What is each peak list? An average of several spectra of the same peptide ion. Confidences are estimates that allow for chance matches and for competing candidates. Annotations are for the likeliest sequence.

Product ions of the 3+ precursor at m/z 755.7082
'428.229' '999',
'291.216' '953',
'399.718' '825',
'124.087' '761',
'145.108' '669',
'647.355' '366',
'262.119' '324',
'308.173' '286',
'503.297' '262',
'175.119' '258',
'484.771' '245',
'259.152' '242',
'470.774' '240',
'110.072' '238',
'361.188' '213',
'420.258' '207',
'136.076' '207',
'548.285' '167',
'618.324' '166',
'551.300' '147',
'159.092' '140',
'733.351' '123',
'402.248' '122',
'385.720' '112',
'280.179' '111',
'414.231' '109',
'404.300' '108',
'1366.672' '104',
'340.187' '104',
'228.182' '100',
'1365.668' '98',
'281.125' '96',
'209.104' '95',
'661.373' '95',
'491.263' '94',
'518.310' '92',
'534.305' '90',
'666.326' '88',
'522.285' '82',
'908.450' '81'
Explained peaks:
110.072: imm(H)
136.076: imm(Y)
145.108: cleaved tag
159.092: imm(W)
280.179: a1
291.216: y1
308.173: b1
340.187: int. PIE
402.248: y2-H2O
420.258: y2
518.310: b3
534.305: b8++
551.300: y3
647.355: b4
666.326: y4
Rank 1: [+144.1021]-YPIEHGIITNW[+15.9949]DDMEK[+144.1021]
Confidence: almost certain, 99%
Formula: C96[13C]6H153N23[15N]2O31S; Calculated mass: 2264.1027 Da; Intensity explained: 39%; Backbone bonds with an ion: 8 of 15

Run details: Origin (species): Plasmodium falciparum. The peptide ions were fragmented by HCD.